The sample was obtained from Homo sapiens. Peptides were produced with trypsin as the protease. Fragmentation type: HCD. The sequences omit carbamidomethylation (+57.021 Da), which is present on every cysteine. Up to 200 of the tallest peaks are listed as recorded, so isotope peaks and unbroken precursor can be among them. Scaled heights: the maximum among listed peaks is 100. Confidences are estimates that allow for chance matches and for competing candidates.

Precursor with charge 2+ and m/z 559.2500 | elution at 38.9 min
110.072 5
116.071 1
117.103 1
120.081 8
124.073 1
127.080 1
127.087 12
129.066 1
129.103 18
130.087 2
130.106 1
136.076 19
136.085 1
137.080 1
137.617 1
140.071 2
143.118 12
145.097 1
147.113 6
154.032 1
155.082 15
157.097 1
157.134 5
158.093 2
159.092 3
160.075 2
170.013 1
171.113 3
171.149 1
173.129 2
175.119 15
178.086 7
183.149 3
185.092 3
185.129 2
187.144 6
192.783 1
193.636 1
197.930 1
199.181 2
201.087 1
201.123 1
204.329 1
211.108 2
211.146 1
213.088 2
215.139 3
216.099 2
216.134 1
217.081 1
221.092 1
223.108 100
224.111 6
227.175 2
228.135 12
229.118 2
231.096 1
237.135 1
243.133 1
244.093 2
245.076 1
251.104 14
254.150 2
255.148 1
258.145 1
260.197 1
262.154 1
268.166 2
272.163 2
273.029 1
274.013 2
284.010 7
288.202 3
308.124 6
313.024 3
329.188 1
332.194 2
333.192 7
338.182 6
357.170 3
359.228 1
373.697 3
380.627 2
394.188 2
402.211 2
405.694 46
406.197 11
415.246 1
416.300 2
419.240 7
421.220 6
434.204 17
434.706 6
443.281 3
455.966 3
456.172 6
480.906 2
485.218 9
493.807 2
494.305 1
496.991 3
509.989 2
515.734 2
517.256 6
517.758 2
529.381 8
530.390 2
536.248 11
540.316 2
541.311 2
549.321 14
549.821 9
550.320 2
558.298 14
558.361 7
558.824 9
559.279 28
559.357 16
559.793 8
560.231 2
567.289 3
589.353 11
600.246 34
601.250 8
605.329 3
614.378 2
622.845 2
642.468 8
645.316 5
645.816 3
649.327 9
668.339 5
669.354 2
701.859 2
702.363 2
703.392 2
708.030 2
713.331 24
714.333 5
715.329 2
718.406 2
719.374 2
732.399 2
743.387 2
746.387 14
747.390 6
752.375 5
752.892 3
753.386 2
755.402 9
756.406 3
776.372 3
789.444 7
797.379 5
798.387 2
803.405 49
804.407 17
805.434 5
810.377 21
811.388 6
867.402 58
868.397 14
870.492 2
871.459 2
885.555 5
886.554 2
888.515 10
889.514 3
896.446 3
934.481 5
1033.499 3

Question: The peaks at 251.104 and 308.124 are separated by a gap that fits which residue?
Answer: The difference is 57.020, which corresponds to glycine (G), residue mass 57.021.

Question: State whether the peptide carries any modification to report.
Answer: Yes; oxidation on M7.

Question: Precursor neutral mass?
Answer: It comes to 1116.485 Da, via (m/z − 1.00728) × 2.

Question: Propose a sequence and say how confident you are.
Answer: SYGPLDM(+15.99)YR
P(correct): 0.90

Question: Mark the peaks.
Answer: y1 (175.119) | y2 (338.182) | y3 (485.218) | y4 (600.246) | y5 (713.331) | y5^2 (357.170) | y6 (810.377) | y6^2 (405.694) | y7 (867.402) | y7^2 (434.204) | y8^2 (515.734) | b2 (251.104) | b3 (308.124) | y1-NH3 (158.093) | y3-CH4SO (421.220) | y4-CH4SO (536.248) | y5-CH4SO (649.327) | y6-CH4SO (746.387) | y6-CH4SO^2 (373.697) | y7-CH4SO (803.405) | a2 (223.108) | GP-CO internal (127.087) | GP internal (155.082) | PL-CO internal (183.149) | LD-CO internal (201.123) | PL internal (211.146) | YG internal (221.092) | LD internal (229.118) | GPL internal (268.166) | imm Y (136.076) | imm Y iso1 (137.080) | a2 iso1 (224.111) | y6^2 iso1 (406.197) | y7^2 iso1 (434.706) | y4 iso1 (601.250) | y5 iso1 (714.333) | y6-CH4SO iso1 (747.390) | y7-CH4SO iso1 (804.407)

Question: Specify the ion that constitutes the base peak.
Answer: mz=223.108; ion=a2; description=the first 2 residues (SY), charge 1+, minus CO